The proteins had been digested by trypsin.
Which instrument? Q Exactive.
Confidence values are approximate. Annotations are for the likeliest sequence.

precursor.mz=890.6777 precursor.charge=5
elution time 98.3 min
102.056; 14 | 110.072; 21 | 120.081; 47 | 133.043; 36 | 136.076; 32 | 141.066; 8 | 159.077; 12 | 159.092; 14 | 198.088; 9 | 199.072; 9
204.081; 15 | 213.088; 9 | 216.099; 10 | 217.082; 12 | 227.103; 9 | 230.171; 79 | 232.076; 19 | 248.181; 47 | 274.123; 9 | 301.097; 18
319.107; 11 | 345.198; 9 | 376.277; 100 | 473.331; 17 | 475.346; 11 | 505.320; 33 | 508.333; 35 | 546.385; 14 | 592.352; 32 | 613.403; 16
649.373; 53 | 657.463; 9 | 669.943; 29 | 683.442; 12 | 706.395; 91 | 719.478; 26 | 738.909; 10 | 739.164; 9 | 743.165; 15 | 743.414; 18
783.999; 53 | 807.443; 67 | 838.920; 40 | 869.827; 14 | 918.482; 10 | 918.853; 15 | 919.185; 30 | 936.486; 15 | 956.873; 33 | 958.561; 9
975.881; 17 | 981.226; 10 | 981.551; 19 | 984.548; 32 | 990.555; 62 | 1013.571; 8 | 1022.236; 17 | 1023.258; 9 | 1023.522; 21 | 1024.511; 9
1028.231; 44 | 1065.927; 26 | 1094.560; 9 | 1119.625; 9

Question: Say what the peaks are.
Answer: 376.277: y1 +K[TMT6plex] | 505.320: y2 +E | 592.352: y3 +S | 649.373: y4 +G | 706.395: y5 +G | 807.443: y6 +T | 936.486: y7 +E | 1023.522: y8 +S | 1094.560: y9 +A | 345.198: b1 +[TMT6plex]-D | 508.333: b5++ | 613.403: b7++ +PL | 669.943: b8++ +L | 719.478: b9++ +V | 783.999: b10++ +E | 869.827: b19+++ | 918.853: b20+++ +F | 956.873: b21+++ +N | 990.555: b22+++ +T | 918.482: y7-H2O | 141.066: int AS-H2O | 159.077: int AS | 198.088: int NT-H2O | 199.072: int SE-H2O | 204.081: int C[Carbamidomethyl]A-CO | 216.099: int NT | 217.082: int SE | 227.103: int EP | 232.076: int C[Carbamidomethyl]A | 274.123: int LC[Carbamidomethyl] | 301.097: int C[Carbamidomethyl]AS-H2O | 319.107: int C[Carbamidomethyl]AS | 102.056: imm(E) | 120.081: imm(F) | 133.043: imm(C(cam)) | 230.171: cleaved tag | 919.185: b20+++ iso1

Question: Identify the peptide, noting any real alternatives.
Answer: [TMT6plex]-DTVIK[TMT6plex]PLLVEPEGIEREETFNTLLC[Carbamidomethyl]ASETGGSEK[TMT6plex] [0.99]

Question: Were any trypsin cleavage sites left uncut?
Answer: 1 missed, following R16.

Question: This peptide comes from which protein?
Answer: Pregnancy zone protein (LOC506828, F1MJK3), residues 912 to 945.

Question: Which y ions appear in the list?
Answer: y1, y2, y3, y4, y5, y6, y7, y8 and y9.

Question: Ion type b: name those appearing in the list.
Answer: b1, b5, b7, b8, b9, b10, b19, b20, b21 and b22.